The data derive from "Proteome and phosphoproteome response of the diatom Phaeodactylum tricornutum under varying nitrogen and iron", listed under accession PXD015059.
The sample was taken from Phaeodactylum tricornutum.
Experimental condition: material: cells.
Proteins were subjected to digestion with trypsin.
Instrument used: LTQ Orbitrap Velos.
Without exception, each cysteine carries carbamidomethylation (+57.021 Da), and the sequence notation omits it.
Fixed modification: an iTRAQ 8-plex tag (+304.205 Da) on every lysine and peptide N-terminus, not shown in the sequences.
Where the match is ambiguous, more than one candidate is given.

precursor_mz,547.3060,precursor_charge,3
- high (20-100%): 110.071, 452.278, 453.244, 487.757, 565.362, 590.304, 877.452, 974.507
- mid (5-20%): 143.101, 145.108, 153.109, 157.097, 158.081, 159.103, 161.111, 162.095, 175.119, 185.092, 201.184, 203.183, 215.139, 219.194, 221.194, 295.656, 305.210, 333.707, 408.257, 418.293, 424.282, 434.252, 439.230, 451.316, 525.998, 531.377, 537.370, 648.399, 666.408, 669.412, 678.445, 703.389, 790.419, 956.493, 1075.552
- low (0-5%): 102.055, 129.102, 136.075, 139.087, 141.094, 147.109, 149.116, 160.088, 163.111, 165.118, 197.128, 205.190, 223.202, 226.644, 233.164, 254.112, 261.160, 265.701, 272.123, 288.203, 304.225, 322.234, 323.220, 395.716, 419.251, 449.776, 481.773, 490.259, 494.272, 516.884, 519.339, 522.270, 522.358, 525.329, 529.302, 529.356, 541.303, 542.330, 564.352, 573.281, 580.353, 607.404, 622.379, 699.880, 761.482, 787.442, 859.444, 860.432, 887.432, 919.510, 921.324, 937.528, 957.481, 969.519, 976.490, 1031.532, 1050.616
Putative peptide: no peptide assigned